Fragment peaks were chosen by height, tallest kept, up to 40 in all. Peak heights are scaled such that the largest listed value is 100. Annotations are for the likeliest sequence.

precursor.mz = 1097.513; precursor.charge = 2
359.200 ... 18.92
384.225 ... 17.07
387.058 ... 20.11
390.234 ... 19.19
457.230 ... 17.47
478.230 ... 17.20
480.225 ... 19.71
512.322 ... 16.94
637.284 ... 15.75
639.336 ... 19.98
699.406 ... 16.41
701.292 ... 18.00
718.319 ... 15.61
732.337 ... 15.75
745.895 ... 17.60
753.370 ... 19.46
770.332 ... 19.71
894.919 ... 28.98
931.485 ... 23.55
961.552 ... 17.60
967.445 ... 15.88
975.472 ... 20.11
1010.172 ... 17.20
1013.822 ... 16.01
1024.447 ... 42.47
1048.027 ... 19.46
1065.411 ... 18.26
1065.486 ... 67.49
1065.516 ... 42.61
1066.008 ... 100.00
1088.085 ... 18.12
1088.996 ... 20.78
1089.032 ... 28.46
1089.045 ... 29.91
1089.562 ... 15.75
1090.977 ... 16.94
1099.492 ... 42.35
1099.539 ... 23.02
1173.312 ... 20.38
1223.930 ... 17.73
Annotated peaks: b17++ at 1024.447 | parent-NH3++ at 1088.996 | y4 at 478.230 | y16++ at 967.445
Plausible peptides:
1. LM[+15.9949]FPVEHGVIEDWM[+15.9949]AMEK: tentative, 50%
2. LM[+15.9949]FPVEHGVIEDWMAM[+15.9949]EK: speculative, 5%

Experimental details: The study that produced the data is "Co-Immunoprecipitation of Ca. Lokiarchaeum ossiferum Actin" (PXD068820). Sample species: Candidatus Lokiarchaeum ossiferum. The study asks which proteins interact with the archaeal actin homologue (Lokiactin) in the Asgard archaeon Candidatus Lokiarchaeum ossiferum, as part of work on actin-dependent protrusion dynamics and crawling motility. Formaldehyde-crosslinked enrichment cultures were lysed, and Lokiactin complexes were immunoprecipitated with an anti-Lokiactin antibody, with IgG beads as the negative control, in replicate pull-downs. Recorded for this sample: material: formaldehyde-crosslinked cell lysate; treatment: anti-Lokiactin antibody pull-down; extract: immunoprecipitation, on-bead digest. Enzyme used for proteolysis: trypsin. Measurements were performed with timsTOF HT as the instrument.